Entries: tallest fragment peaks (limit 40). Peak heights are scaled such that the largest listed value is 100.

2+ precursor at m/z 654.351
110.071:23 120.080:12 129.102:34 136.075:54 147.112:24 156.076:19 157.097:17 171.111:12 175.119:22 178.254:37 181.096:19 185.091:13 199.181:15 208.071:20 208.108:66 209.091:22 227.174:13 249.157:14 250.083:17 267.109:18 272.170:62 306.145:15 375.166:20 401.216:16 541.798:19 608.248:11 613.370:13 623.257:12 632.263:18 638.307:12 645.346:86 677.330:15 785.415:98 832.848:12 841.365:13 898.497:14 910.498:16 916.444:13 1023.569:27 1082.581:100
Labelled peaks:
mz,ion
175.119,y1
272.170,y2
401.216,y3
613.370,y5
785.415,y7
898.497,y8
1082.581,y10
541.798,y10 2+
208.108,b2-H2O
209.091,b2-NH3
306.145,b3-NH3
677.330,b7-H2O
645.346,precursor-H2O 2+
157.097,internal-PS-CO
171.111,internal-LG
185.091,internal-PS
First choice: QPPSLGDIVEPR
How sure: secure, 99%
Calculated mass: 1306.6881 Da
Share of listed intensity explained: 55%
Backbone bonds with an ion: 7 of 11
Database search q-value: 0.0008
Neutral mass: 1306.687 Da
Residues whose order the peaks leave open: Q1-P2, P3-S4, G6-D7, I8-V9

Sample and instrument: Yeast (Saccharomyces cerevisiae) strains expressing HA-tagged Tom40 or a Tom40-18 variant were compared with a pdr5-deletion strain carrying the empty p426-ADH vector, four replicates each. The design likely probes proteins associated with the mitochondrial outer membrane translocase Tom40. Experimental condition: organism: Saccharomyces cerevisiae. Digest: trypsin. Peptide fragmentation: HCD.